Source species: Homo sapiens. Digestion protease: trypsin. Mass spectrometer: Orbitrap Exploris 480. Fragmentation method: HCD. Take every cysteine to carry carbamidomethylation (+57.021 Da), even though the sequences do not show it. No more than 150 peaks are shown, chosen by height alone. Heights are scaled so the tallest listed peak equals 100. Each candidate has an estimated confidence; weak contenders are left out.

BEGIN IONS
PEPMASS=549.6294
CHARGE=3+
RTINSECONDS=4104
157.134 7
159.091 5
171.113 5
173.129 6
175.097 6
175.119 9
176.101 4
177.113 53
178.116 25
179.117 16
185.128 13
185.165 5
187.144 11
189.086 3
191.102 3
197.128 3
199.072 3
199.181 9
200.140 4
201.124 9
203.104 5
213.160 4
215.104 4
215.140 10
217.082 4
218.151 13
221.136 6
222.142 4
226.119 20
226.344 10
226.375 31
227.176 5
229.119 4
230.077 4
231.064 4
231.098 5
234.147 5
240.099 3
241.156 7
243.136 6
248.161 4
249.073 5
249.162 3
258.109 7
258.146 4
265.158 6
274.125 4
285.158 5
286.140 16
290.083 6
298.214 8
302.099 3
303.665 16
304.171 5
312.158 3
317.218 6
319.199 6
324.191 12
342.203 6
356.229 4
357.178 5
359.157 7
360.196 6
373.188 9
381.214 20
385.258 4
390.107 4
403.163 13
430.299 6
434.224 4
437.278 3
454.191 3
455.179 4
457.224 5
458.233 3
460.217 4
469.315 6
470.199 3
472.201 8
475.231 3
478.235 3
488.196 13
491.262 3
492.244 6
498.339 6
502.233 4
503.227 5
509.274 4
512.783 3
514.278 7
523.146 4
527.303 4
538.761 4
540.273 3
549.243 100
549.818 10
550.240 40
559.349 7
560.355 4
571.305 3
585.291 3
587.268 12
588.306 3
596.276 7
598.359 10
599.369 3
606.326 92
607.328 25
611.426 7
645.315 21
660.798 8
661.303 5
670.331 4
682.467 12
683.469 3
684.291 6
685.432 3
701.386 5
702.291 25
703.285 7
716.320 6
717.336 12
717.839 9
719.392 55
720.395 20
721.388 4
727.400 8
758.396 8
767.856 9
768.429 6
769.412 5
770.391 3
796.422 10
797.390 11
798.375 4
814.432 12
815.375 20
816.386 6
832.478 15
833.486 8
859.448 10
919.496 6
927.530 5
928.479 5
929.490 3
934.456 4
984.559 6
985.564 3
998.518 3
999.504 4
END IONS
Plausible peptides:
- TEQEVDIILPQFSK (strong)
Elemental formula: C74H119N17O25
Precursor mass error: +6.1 ppm
Matched intensity: 25%
Bond coverage: 11 of 13
From protein: Rhophilin-2 (RHPN2, Q8IUC4)
Position in protein: 476-489
Precursor neutral mass: 1645.866 Da
Order not fixed by the main ion series: T1-E2, S13-K14
Explained peaks: 606.33 y5, 607.33 y5+i, 702.29 b6, 815.38 b7, 381.21 y3, 303.67 y5²⁺, 832.48 y7, 488.20 b4, 587.27 b5, 373.19 int(PQF), 833.49 y7+i, 472.20 int(QEVD), 359.16 b3, 342.20 int(DII), 684.29 b6-H2O, 816.39 b7+i, 492.24 y4-NH3, 203.10 a2, 928.48 b8, 231.10 b2, 234.15 y2, 357.18 int(QEV), 701.39 y6-H2O, 460.22 int(PQFS), 509.27 y4, 929.49 b8+i, 491.26 y4-H2O, 588.31 y5-H2O